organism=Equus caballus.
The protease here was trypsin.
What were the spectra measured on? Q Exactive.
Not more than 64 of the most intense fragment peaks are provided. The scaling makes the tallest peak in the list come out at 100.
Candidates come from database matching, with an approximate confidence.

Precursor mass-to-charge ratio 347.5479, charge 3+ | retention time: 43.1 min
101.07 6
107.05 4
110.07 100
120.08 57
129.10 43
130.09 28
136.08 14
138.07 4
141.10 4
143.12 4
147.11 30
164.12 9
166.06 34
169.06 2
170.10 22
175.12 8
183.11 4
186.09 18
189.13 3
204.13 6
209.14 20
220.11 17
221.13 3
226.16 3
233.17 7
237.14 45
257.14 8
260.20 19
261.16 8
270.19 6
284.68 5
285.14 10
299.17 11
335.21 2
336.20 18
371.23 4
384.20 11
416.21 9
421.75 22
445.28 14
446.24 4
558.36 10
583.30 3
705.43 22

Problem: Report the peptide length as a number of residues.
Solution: A total of 9 residues.

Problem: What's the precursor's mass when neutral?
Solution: 1039.622 Da, calculated as (m/z − 1.00728) × 3.

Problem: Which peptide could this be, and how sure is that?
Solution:
1) VVHFLGQLK | 0.99

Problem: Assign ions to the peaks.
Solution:
110.07	imm H
120.08	imm F
237.14	VH internal
129.10	y1-H2O+
147.11	y1+
130.09	y1-NH3+
705.43	y6+
421.75	y7++
209.14	VH-CO internal
260.20	y2+
186.09	GQ internal
336.20	b3+
445.28	y4+
384.20	VHF internal
299.17	LGQ internal
558.36	y5+
285.14	HF internal
261.16	FL internal
257.14	HF-CO internal
233.17	FL-CO internal
101.07	imm Q
446.24	FLGQ internal
371.23	y3-NH3+

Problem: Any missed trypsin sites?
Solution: Zero.